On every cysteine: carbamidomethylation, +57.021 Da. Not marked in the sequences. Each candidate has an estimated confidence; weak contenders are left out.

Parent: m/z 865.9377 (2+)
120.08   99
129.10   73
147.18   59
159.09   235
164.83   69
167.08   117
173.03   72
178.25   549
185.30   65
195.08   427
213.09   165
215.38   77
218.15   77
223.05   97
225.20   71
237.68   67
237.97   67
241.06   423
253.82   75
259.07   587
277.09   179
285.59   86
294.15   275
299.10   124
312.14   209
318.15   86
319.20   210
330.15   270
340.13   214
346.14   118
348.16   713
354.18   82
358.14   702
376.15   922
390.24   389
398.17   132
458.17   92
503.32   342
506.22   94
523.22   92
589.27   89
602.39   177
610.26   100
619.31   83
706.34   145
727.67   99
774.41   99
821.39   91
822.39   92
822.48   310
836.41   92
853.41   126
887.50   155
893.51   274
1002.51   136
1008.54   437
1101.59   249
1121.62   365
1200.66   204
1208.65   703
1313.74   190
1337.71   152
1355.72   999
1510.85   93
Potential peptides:
* [+42.0106]-M[+15.9949]SVFSLDAGYVIATAK [probable]
Modifications: acetylation on the N-terminus and oxidation on M1 | Elemental formula: C78H123N17O25S | Theoretical neutral mass: 1729.8597 Da | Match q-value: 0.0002 | Stretches of unproven order: M1-S2, G9-Y10, A15-K16
What each peak is:
m/z 218.15: y2 +AK
m/z 319.20: y3 +T
m/z 390.24: y4 +A
m/z 503.32: y5 +I
m/z 602.39: y6 +V
m/z 822.48: y8 +GY
m/z 893.51: y9 +A
m/z 1008.54: y10 +D
m/z 1121.62: y11 +L
m/z 1208.65: y12 +S
m/z 1355.72: y13 +F
m/z 277.09: b2 +[+42.0106]-M[+15.9949]S
m/z 376.15: b3 +V
m/z 523.22: b4 +F
m/z 610.26: b5 +S
m/z 129.10: y1-H2O
m/z 1337.71: y13-H2O
m/z 213.09: b2-CH4SO
m/z 259.07: b2-H2O
m/z 358.14: b3-H2O
m/z 348.16: a3
m/z 120.08: F immonium

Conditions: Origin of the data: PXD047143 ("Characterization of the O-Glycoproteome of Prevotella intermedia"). The sample originates from Prevotella intermedia ATCC 25611 = DSM 20706. Sample details: strain: ATCC 25611. The peptides result from digestion with trypsin. The spectra were recorded on Orbitrap Fusion Lumos.